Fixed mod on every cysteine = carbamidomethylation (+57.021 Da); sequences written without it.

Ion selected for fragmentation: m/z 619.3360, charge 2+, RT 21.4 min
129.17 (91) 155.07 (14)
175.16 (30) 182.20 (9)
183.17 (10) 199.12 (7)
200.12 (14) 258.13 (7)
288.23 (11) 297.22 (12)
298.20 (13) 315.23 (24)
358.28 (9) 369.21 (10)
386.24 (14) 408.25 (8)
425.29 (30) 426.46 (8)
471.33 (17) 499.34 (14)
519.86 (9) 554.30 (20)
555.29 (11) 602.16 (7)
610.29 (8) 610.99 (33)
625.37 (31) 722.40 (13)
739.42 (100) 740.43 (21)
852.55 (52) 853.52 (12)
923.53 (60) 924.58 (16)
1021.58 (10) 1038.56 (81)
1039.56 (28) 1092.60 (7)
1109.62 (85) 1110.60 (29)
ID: KADAINAEHIR (prob. 99%)
Modified residues: none; Molecular formula: C52H88N18O17; Monoisotopic mass: 1236.6575 Da; Mass error: -0.0 ppm; Bond coverage: 10 of 10; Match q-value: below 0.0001; From protein: Glutamate--tRNA ligase (gltX, A0QUY7); Protein's organism: Mycolicibacterium smegmatis; Residues the ladder does not order: none
Fragment assignments:
175.16	y1
182.20	b2-H2O
183.17	b2-NH3
200.12	b2
288.23	y2
297.22	b3-H2O
298.20	b3-NH3
315.23	b3
358.28	a4
369.21	b4-NH3
386.24	b4
408.25	y3-NH3
425.29	y3
426.46	y3 M+1
471.33	a5
499.34	b5
519.86	y9^2+
554.30	y4
610.29	parent-H2O^2+
625.37	y5
722.40	y6-NH3
739.42	y6
740.43	y6 M+1
852.55	y7
853.52	y7 M+1
923.53	y8
924.58	y8 M+1
1021.58	y9-NH3
1038.56	y9
1039.56	y9 M+1
1092.60	y10-NH3
1109.62	y10
1110.60	y10 M+1

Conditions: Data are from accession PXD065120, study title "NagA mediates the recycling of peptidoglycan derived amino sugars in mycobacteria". Biological source: Mycolicibacterium smegmatis. Experimental condition: material: whole cells; medium: Middlebrook 7H9; time: mid-exponential phase (OD600 0.8); genotype: wild type. Proteins were subjected to digestion with trypsin. Data were collected on Orbitrap Fusion. Fragment masses are of low resolution, good to about 0.5 m/z.